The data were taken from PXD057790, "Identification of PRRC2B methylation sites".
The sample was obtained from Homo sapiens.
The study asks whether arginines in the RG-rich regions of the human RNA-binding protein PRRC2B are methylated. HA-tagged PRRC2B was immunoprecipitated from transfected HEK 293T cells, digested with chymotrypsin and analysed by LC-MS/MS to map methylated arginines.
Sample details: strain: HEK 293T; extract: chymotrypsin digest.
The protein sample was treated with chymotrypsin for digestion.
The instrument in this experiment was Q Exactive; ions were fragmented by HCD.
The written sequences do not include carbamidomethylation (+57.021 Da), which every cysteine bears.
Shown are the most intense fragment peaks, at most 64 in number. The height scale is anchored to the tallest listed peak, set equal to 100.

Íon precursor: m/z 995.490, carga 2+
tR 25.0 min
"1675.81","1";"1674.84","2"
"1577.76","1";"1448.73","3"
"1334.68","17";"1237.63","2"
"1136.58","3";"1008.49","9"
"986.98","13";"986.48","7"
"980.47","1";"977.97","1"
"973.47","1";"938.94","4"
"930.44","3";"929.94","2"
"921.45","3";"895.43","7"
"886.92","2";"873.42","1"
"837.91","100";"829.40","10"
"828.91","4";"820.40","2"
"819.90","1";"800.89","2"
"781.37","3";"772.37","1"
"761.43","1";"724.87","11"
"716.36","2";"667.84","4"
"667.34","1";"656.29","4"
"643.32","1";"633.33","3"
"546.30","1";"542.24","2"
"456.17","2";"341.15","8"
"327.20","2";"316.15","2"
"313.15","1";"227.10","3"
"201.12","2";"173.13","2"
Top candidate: SLDPENPTKSCKSRGSNL
Match probability: 99%
Mods: only the fixed ones
Chemical formula: C80H136N26O31S
Calculated monoisotopic mass: 1988.9586 Da
Explained intensity: 93%
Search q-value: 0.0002
Source protein: Large ribosomal subunit protein uL22 (RPL17, P18621)
Location: 5-22
Protein's organism: Homo sapiens
Precursor neutral mass: 1988.965 Da
Order not fixed by the main ion series: S1-L2, S16-N17
Assigned peaks:
| m/z | ion |
|---|---|
| 546.30 | y5+ |
| 633.33 | y6+ |
| 761.43 | y7+ |
| 921.45 | y8+ |
| 1008.49 | y9+ |
| 1136.58 | y10+ |
| 1237.63 | y11+ |
| 1334.68 | y12+ |
| 667.84 | y12++ |
| 1448.73 | y13+ |
| 724.87 | y13++ |
| 1577.76 | y14+ |
| 837.91 | y15++ |
| 895.43 | y16++ |
| 201.12 | b2+ |
| 316.15 | b3+ |
| 542.24 | b5+ |
| 656.29 | b6+ |
| 800.89 | b14++ |
| 829.40 | b15++ |
| 929.94 | b17++ |
| 716.36 | y13-NH3++ |
| 828.91 | y15-H2O++ |
| 886.92 | y16-NH3++ |
| 820.40 | b15-H2O++ |
| 173.13 | a2+ |
| 986.48 | prec-H2O++ |
| 986.98 | prec-NH3++ |
| 227.10 | int(PE) |
| 313.15 | int(NPT) |
| 327.20 | int(PTK) |
| 341.15 | int(PEN) |
| 456.17 | int(DPEN) |
| 667.34 | int(PENPTK) |
| 930.44 | b17++ 13C |